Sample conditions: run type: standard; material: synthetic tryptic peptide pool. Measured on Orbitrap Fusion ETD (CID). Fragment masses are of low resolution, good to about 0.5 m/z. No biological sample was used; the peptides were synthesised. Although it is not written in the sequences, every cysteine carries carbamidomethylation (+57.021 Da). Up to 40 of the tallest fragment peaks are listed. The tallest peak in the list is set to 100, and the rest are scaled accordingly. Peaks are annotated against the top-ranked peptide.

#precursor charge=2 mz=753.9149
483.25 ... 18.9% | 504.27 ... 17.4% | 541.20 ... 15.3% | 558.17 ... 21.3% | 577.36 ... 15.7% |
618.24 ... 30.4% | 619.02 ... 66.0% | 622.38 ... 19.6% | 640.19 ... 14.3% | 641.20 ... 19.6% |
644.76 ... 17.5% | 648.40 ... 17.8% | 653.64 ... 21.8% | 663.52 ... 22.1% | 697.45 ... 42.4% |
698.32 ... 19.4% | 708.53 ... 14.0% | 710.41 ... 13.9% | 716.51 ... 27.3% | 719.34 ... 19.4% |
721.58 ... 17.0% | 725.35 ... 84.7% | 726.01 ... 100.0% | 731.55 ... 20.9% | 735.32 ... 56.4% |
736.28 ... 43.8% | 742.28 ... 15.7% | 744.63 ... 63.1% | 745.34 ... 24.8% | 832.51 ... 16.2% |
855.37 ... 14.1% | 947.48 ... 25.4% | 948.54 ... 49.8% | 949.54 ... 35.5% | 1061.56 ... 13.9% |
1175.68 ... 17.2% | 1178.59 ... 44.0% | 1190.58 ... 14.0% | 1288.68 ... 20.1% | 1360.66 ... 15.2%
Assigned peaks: 577.36 y5; 648.40 y6 +A; 719.34 y7 +A; 832.51 y8 +L; 947.48 y9 +D; 1175.68 y11 +DL; 1288.68 y12 +L; 644.76 y12^2+; 1190.58 b11; 1360.66 b13 +AV; 744.63 precursor-H2O^2+
Best match: AM(ox)LDLDLAAFLAVK (confidence 99%)
Elemental formula: C69H115N15O20S; Theoretical neutral mass: 1505.8164 Da; Explained intensity: 21%; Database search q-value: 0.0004; Specificity: one end was not made by the enzyme; Order not fixed by the main ion series: A1-M2, D4-L5, F10-L11, A12-V13